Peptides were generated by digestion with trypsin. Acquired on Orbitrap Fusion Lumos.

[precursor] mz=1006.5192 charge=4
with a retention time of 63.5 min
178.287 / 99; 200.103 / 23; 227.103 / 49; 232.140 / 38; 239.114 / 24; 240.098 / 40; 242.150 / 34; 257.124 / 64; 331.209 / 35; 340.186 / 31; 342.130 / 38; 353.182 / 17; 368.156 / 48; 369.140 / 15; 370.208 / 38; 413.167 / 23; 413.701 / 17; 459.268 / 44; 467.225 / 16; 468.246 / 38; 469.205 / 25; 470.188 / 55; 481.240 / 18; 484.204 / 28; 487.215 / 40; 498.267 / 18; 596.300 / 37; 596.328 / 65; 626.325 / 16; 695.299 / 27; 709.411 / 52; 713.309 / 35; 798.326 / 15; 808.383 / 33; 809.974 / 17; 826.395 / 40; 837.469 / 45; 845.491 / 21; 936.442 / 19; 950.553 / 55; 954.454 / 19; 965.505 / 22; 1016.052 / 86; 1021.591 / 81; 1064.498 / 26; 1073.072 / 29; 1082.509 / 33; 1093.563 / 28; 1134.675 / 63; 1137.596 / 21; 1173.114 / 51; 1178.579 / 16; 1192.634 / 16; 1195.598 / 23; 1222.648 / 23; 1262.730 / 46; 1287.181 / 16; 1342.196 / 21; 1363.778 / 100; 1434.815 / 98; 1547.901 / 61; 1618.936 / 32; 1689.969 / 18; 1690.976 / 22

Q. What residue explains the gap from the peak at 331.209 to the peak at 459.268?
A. A residue mass of 128.059, that of glutamine (Q), matches the observed gap of 128.059.

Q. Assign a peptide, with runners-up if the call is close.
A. QAADTPEIQQLQQQVAENPEDAALATQLALQLHQVGR (prob. 0.99)

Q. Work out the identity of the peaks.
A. 1363.778 y12, 1434.815 y13, 1016.052 y19(2+), 1021.591 y9, 596.328 y5, 257.124 internal QQ, 1134.675 y10, 1547.901 y14, 470.188 b5-NH3, 950.553 y8, 709.411 y6, 1173.114 y22(2+), 227.103 internal PE, 368.156 b4-H2O, 1262.730 y11, 837.469 y7, 459.268 y4, 826.395 b8, 487.215 b5, 468.246 internal PEIQ, 370.208 internal IQQ, 232.140 y2, 342.130 internal PED, 596.300 internal PEIQQ, 713.309 b7, 331.209 y3, 242.150 internal IQ, 808.383 b8-H2O, 1082.509 b10, 1618.936 y15, 340.186 internal PEI, 1073.072 y20(2+), 484.204 internal PEDAA, 695.299 b7-H2O, 1064.498 b10-H2O, 469.205 b5-H2O, 200.103 b2, 413.167 internal PEDA, 1195.598 b11, 1222.648 y23(2+), 1690.976 y16+i, 1342.196 y25-NH3(2+), 845.491 y16(2+), 1137.596 y21(2+), 954.454 b9, 936.442 b9-H2O, 1689.969 y16, 498.267 internal QQLQ, 809.974 y15(2+), 1178.579 b11-NH3, 369.140 b4-NH3

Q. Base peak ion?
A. The ion y12 accounts for m/z 1363.778: the last 12 residues (TQLALQLHQVGR), charge 1+.

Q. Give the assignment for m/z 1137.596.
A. m/z 1137.596 corresponds to y21(2+), i.e. the last 21 residues (ENPEDAALATQLALQLHQVGR), charge 2+.

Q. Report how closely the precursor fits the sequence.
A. The theoretical m/z is 1006.5187, which gives an error of +0.5 ppm.

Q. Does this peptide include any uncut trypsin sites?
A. No missed sites.